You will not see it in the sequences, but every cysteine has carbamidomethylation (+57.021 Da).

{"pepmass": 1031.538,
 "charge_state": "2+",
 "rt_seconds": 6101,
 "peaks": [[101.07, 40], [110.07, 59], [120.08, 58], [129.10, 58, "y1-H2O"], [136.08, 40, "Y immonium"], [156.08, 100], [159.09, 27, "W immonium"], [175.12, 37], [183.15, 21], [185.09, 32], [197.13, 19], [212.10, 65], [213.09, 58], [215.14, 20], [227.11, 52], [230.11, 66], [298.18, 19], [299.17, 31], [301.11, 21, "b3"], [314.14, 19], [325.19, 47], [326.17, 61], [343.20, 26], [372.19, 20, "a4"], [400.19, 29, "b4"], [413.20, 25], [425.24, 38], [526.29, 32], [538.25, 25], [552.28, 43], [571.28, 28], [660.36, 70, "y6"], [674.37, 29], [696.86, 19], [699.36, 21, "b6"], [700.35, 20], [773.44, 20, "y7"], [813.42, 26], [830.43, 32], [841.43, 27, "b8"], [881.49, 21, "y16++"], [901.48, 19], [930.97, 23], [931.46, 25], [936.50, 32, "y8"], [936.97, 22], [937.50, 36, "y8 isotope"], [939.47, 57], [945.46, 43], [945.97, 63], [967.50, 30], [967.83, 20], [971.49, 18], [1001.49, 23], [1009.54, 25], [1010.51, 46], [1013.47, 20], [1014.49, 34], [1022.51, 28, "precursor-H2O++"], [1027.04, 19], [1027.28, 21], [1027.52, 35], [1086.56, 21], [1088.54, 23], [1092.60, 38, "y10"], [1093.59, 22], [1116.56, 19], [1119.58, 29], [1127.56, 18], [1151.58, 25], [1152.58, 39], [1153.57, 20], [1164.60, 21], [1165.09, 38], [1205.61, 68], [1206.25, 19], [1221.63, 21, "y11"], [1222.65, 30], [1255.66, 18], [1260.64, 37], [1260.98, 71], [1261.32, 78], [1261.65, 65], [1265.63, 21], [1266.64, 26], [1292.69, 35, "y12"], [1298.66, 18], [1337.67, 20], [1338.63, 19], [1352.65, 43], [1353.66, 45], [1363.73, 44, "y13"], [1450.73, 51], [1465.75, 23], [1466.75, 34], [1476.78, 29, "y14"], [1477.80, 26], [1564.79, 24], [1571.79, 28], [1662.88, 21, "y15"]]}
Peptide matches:
#1 ADNVWLAAEGVYLPVTESK (prob. 0.90)
Bonds covered: 10 of 18; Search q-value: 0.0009; Precursor neutral mass: 2061.061 Da

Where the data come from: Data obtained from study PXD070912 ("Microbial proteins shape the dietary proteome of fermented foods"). The enzyme used for digestion was trypsin. Instrument: Orbitrap Exploris 480 (fragmentation by HCD).